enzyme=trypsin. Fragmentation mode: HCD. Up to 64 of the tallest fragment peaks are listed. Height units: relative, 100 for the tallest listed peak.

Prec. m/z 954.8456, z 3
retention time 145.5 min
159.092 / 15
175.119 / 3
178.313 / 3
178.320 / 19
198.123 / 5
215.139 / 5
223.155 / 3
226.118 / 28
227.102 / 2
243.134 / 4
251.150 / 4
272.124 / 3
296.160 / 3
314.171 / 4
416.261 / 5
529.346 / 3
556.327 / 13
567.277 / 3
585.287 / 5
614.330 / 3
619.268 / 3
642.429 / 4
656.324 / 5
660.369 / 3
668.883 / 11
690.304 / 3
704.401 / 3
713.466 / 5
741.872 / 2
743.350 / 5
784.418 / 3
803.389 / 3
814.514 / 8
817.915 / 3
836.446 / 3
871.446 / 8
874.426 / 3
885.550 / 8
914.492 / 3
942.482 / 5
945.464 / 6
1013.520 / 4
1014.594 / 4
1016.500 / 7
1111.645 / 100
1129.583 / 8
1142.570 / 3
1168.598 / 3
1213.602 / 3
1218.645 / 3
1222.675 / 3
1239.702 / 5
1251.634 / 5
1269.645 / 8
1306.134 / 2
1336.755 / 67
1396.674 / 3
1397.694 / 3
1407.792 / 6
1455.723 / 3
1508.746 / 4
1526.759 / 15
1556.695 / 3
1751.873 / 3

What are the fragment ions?
y1 at 175.119 | y4 at 416.261 | y5 at 529.346 | y6 at 642.429 | y7 at 713.466 | y8 at 814.514 | y9 at 885.550 | y10 at 1014.594 | y11 at 1111.645 | y11^2 at 556.327 | y12 at 1239.702 | y13 at 1336.755 | y13^2 at 668.883 | y14 at 1407.792 | y14^2 at 704.401 | b2 at 243.134 | b3 at 314.171 | b6 at 585.287 | b7 at 656.324 | b8 at 784.418 | b11 at 1168.598 | b12 at 1269.645 | b13 at 1455.723 | b14 at 1526.759 | b16 at 1751.873 | y12-NH3 at 1222.675 | y13-NH3^2 at 660.369 | b3-H2O at 296.160 | b6-H2O at 567.277 | b12-H2O at 1251.634 | b14-H2O at 1508.746 | b19-NH3^2 at 1016.500 | a2 at 215.139 | internal PQ-CO at 198.123 | internal PQ at 226.118 | internal PE at 227.102 | internal AAE at 272.124 | internal PTWTWA at 743.350 | imm. W at 159.092

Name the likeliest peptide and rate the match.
{"ELAAEAAKPTWTWAPQPEATALLGAIR": 0.99}

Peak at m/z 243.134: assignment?
Ion: b2. m/z: 243.134. Corresponds to the first 2 residues (EL), charge 1+.

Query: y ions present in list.
y1, y4, y5, y6, y7, y8, y9, y10, y11, y12, y13 and y14.